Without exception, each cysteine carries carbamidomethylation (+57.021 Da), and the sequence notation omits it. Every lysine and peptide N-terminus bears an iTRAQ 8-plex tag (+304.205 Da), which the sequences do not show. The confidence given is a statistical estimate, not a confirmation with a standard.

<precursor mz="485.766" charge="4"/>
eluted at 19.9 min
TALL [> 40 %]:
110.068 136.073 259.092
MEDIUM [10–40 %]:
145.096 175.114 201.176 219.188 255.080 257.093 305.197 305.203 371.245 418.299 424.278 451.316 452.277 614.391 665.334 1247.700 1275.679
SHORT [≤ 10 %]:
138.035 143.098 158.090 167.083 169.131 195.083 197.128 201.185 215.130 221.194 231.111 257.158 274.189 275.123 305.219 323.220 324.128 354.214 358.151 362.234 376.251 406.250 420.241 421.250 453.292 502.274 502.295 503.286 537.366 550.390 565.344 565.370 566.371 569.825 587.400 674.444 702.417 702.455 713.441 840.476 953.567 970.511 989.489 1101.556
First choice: FLHHLEGHYMPVR - 99%
Chemical formula: C83[13C]7H134N25[15N]O20S; Intensity explained: 43%; Backbone bonds with an ion: 10 of 12; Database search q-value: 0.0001; Precursor neutral mass: 1939.035 Da; Residues whose order the peaks leave open: L5-G7
Assignments: 110.068 is H immonium | 136.073 is Y immonium | 158.090 is y1-17 | 175.114 is y1 | 257.158 is y2-17 | 274.189 is y2 | 324.128 is int EGH | 354.214 is y3-17 | 358.151 is int GHY | 371.245 is y3 | 420.241 is b4(2+) | 424.278 is a1 | 452.277 is b1 | 502.274 is y4 | 537.366 is a2 | 565.370 is b2 | 569.825 is b7(2+) | 665.334 is y5 | 702.417 is b3 | 970.511 is precursor(2+) | 1101.556 is y9 | 1275.679 is b8

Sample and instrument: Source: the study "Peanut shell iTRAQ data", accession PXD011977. The sample was sourced from Arachis hypogaea. Conditions of this sample: run type: fraction series; material: shell; extract: high-pH reversed-phase peptide fraction; itraq channels: mixed treatment conditions. The peptides come from proteins digested with trypsin. Instrument: TripleTOF 5600.